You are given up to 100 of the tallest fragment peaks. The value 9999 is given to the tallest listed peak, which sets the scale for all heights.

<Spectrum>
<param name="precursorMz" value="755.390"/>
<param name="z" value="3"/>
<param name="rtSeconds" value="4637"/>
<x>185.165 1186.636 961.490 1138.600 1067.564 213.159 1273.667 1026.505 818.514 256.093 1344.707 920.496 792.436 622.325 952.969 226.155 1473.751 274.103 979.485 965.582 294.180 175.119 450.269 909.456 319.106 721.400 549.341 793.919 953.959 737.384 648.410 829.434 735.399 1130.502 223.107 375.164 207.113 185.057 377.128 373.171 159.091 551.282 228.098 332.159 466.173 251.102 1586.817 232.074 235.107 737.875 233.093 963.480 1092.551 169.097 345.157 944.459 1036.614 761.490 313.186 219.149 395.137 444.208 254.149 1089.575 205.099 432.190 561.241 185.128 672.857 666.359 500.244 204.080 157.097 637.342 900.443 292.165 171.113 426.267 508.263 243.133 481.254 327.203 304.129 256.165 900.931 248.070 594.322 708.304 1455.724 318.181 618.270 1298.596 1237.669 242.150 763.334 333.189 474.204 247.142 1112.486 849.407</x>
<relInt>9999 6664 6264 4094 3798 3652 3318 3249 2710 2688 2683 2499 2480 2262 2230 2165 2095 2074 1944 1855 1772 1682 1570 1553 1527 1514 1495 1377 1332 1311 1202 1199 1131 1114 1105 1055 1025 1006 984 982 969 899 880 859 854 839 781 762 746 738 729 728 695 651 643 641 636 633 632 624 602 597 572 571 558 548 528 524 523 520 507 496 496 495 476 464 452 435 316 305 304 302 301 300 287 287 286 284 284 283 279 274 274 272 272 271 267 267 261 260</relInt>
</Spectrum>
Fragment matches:
- 175.119: y1 +R
- 508.263: y3 +WF
- 735.399: y5 +IN
- 961.490: y7 +PE
- 481.254: y7 2+
- 1089.575: y8 +K
- 1186.636: y9 +P
- 1273.667: y10 +S
- 637.342: y10 2+
- 1344.707: y11 +A
- 672.857: y11 2+
- 1473.751: y12 +E
- 737.384: y12 2+
- 1586.817: y13 +L
- 793.919: y13 2+
- 829.434: y14 2+ +A
- 909.456: y15 2+ +C(+57.02)
- 952.969: y16 2+ +S
- 1026.505: y17 2+ +F
- 213.159: b2 +LV
- 944.459: y7-NH3
- 1455.724: y12-H2O
- 900.443: y15-H2O 2+
- 900.931: y15-NH3 2+
- 963.480: b17-NH3 2+
- 185.165: a2
- 185.128: internal AL
- 204.080: internal C(+57.02)A-CO
- 207.113: internal FS-CO
- 219.149: internal VF-CO
- 226.155: internal PK
- 232.074: internal C(+57.02)A
- 235.107: internal FS
- 243.133: internal LE
- 247.142: internal VF
- 248.070: internal SC(+57.02)
- 313.186: internal SPK
- 319.106: internal SC(+57.02)A
- 345.157: internal C(+57.02)AL
- 377.128: internal FSC(+57.02)-H2O
- 395.137: internal FSC(+57.02)
- 432.190: internal SC(+57.02)AL
- 466.173: internal FSC(+57.02)A
- 474.204: internal C(+57.02)ALE
- 159.091: W immonium
Rank 1: LVFSC(+57.02)ALEASPKPEINWFR
Confidence in the match: near certain, 99%
Molecular formula: C105H158N26O28S
Share of listed intensity explained: 54%
Backbone bonds with an ion: 14 of 18
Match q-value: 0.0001
Source protein: Ig-like domain-containing protein (DPMN_000996, A0A9D4RSI9)
Location: 26-44
Neutral mass: 2263.148 Da
Another precursor seems to contribute: YSVYKTEDSGPAFGLVVGVFK, charge 3, m/z 755.06; its peaks: b2 251.102, y2 294.180, y4 450.269, y5 549.341, y6 648.410, y7 761.490, y8 818.514, y9 965.582, y10 1036.614, b10 1130.502, b12 1298.596

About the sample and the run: Derived from Dreissena polymorpha. Digestion of the proteins employed trypsin. The data come from Q Exactive HF.